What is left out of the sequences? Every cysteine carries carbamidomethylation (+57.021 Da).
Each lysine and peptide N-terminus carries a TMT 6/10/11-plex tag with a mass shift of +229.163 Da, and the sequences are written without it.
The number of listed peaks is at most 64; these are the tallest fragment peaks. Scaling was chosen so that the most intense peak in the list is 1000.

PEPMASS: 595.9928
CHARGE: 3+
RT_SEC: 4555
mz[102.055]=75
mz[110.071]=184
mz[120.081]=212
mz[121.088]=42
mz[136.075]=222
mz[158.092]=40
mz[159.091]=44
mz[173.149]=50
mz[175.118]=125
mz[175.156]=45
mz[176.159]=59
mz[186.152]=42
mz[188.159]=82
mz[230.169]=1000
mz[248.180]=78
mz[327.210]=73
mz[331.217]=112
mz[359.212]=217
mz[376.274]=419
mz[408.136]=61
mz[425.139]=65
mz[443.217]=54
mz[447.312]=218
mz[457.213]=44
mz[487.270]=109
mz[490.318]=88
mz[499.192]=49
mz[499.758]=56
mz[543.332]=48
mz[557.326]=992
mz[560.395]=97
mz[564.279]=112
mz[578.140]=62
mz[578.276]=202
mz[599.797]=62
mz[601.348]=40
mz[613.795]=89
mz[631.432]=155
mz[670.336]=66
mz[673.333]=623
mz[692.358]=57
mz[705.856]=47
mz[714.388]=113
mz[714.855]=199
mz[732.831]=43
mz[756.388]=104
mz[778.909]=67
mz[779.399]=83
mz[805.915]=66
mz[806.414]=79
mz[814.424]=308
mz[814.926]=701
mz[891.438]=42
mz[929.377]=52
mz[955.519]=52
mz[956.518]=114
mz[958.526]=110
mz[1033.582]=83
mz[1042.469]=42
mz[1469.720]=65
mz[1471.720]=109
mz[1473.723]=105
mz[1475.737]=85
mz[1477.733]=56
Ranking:
1. EQADFAIEALAK with a sodium ion in place of a proton (+21.982 Da); the site is not settled (prob. 0.75)
2. EQADFALEALAK with a sodium ion in place of a proton (+21.982 Da) (unlocalised) (prob. 0.10)
Measured neutral mass: 1784.957 Da
Fragment assignments (first sequence): 230.169 = cleaved tag | 557.326 = y8++ | 673.333 = b4 | 376.274 = y1 | 447.312 = y2 | 359.212 = b1 | 120.081 = Imm-F | 631.432 = y4 | 714.388 = y11++ | 331.217 = a1 | 487.270 = b2 | 560.395 = y3 | 102.055 = Imm-E | 891.438 = b6

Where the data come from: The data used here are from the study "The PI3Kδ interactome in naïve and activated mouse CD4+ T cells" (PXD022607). Organism of origin: Mus musculus. Recorded for this sample: material: CD4+ T cell blasts; extract: streptavidin affinity purification; mixed: p110δ-AviTag vs control pull-down, unstimulated vs TCR-stimulated. Proteins were digested with trypsin. Measured on Q Exactive Plus (HCD).